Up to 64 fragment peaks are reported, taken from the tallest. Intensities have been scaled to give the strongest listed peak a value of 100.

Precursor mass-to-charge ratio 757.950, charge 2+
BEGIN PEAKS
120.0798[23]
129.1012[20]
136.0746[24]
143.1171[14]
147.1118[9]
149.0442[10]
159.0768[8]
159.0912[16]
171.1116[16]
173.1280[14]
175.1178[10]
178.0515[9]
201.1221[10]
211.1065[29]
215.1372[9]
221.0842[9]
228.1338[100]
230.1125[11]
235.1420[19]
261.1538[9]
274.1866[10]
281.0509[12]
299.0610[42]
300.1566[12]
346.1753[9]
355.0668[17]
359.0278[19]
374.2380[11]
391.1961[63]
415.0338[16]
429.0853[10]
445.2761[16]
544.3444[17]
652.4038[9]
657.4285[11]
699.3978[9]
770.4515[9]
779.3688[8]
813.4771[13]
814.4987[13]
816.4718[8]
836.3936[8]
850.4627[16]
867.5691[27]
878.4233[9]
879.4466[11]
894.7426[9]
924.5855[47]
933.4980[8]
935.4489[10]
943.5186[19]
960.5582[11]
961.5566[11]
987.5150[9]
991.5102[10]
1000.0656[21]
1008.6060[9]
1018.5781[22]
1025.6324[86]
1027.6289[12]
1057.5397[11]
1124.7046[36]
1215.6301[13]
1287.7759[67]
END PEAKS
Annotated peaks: 147.1118 y1 +K, 261.1538 y2 +N, 374.2380 y3 +L, 445.2761 y4 +A, 544.3444 y5 +V, 657.4285 y6 +I, 867.5691 y8 +PL, 924.5855 y9 +G, 1025.6324 y10 +T, 1124.7046 y11 +V, 1287.7759 y12 +Y, 228.1338 b2 +VQ, 391.1961 b3 +Y, 129.1012 y1-H2O, 1008.6060 y10-NH3, 211.1065 b2-NH3, 143.1171 int(VA-CO), 159.0768 int(TG), 171.1116 int(VA), 173.1280 int(VT-CO), 201.1221 int(VT), 136.0746 Y immonium
First choice: VQYVTGPLIVALNK 99%
Formula: C71H119N17O19 | Intensity explained: 54% | Measured neutral mass: 1513.885 Da | Order not shown by the fragments: V1-Q2, P7-L8

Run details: The proteins had been digested by trypsin. Instrument and fragmentation method: LTQ Orbitrap Elite, HCD.